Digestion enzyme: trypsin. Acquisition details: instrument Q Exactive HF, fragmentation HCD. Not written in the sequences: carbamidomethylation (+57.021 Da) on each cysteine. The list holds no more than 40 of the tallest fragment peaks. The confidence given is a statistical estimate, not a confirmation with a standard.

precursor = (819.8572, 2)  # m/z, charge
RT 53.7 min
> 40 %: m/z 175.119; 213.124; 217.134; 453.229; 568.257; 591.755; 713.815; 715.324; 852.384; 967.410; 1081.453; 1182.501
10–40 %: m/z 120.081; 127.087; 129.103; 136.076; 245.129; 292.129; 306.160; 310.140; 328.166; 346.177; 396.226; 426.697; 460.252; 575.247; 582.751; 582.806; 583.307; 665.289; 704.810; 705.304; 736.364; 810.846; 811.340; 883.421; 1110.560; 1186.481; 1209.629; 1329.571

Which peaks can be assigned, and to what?
120.081 = F immonium | 175.119 = y1 | 217.134 = internal-PF-28 | 245.129 = internal-PF | 292.129 = b3-18 | 306.160 = y2 | 310.140 = b3 | 328.166 = internal-TPF-18 | 346.177 = internal-TPF | 426.697 = y6^2 | 453.229 = y3 | 568.257 = y4 | 575.247 = internal-PFTND | 582.751 = y9-18^2 | 591.755 = y9^2 | 665.289 = y10^2 | 704.810 = y11-18^2 | 705.304 = y11-17^2 | 713.815 = y11^2 | 715.324 = y5 | 810.846 = precursor-18^2 | 811.340 = precursor-17^2 | 852.384 = y6 | 967.410 = y7 | 1081.453 = y8 | 1182.501 = y9 | 1186.481 = b10 | 1329.571 = y10

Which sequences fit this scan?
(-17.03)-QTPFTNDHFDFMR
Est. probability: 99%

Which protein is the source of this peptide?
Putative Iron(III) dicitrate transport protein FecA (NITINOP_1884, A0A0S4KUJ1), residues 306 to 318.

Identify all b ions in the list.
b3 and b10.